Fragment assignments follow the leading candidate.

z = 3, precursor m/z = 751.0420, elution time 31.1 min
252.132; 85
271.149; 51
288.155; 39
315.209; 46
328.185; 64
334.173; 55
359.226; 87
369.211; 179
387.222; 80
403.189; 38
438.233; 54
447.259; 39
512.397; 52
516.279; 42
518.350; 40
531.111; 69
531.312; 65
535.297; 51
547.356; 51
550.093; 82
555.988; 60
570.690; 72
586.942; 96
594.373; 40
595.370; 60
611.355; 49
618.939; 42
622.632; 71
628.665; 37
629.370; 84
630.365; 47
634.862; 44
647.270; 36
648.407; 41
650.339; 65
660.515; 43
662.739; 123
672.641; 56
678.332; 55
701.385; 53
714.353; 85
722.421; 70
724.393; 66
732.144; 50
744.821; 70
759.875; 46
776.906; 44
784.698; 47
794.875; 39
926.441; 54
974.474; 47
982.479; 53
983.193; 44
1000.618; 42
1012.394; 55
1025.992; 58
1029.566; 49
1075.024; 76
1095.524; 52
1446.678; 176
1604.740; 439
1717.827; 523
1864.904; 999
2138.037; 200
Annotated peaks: 1446.678 y12; 1604.740 y14 +SA; 1717.827 y15 +L; 1864.904 y16 +F; 1025.992 y18++ +SV; 2138.037 y19 +S; 288.155 b3 +LSS; 387.222 b4 +V; 982.479 b18++; 369.211 b4-H2O; 516.279 b5-H2O; 629.370 b6-H2O; 359.226 a4; 334.173 int(SVF); 447.259 int(SVFL)
Proposed sequence: LSSVFLSATNHEEDQPAHLR
Est. probability: 90%
Close rivals: none found
Modified residues: none; Molecular formula: C97H151N29O33; Intensity explained: 52%; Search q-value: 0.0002; Organism: Caulobacter vibrioides; Order not fixed by the main ion series: S7-A8, T9-H18, L19-R20

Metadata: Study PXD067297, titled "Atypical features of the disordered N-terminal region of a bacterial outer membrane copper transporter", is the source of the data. This one is from Caulobacter vibrioides NA1000. The sample: strain: NA1000; medium: PYE. Proteins were subjected to digestion with trypsin. The instrument in this experiment was timsTOF Pro.